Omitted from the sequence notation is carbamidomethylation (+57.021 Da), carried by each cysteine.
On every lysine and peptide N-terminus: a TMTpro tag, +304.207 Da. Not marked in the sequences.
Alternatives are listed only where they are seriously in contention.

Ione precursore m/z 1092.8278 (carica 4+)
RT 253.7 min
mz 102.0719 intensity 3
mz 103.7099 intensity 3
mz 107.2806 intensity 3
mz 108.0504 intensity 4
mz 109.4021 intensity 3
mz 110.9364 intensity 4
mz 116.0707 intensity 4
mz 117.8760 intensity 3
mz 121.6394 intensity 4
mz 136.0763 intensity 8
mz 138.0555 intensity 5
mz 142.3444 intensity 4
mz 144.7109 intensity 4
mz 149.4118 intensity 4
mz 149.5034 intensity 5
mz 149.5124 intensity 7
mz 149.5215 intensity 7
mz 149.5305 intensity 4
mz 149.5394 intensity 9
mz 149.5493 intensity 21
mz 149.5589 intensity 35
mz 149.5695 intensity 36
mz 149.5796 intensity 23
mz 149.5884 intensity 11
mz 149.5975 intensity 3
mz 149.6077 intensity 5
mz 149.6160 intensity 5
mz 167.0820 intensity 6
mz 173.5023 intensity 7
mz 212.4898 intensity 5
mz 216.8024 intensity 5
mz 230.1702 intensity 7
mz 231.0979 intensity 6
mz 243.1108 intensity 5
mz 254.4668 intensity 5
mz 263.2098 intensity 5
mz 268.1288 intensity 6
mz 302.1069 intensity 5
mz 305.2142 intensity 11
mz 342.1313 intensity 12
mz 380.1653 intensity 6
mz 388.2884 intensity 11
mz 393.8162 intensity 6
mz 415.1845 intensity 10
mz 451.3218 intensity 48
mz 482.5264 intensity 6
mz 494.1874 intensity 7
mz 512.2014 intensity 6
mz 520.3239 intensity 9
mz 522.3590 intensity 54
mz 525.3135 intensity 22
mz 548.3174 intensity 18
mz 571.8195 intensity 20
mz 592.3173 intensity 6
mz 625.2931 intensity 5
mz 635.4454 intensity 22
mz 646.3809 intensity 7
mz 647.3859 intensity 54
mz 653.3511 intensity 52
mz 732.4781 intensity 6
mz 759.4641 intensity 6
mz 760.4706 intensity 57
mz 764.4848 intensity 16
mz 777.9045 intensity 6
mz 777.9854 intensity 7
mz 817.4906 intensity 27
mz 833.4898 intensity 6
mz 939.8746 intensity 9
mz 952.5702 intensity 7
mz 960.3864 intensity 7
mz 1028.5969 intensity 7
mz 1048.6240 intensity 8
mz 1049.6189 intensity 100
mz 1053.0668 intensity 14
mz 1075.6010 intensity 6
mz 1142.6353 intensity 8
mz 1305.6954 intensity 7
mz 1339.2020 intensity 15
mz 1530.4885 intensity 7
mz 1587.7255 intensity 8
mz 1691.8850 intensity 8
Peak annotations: 451.3218 = y1 | 522.3590 = y2 | 635.4454 = y3 | 764.4848 = y4 | 952.5702 = y6 | 1049.6189 = y7 | 525.3135 = y7^2 | 548.3174 = b2 | 647.3859 = b3 | 760.4706 = b4 | 817.4906 = b5 | 1028.5969 = b7 | 1142.6353 = b8 | 1305.6954 = b9 | 1339.2020 = b18^2 | 520.3239 = a2 | 732.4781 = a4 | 231.0979 = internal-TE | 342.1313 = internal-PED | 415.1845 = internal-PSTE | 136.0763 = immonium Y | 305.2142 = whole tag
Proposed sequence: GWVLGPNNYYSFASQQQKPEDSTIPSTELAK (confidence 90%)
Theoretical neutral mass: 4367.2896 Da
Mass error: -1.7 ppm
Backbone bonds with an ion: 14 of 30
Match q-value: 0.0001
Organism: Mus musculus
Observed mass: 4367.282 Da

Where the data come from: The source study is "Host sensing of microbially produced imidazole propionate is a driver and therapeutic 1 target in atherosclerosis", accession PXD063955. Sampled organism(s): Mus musculus. The protease used was trypsin. Fragmentation: HCD; instrument: Orbitrap Fusion.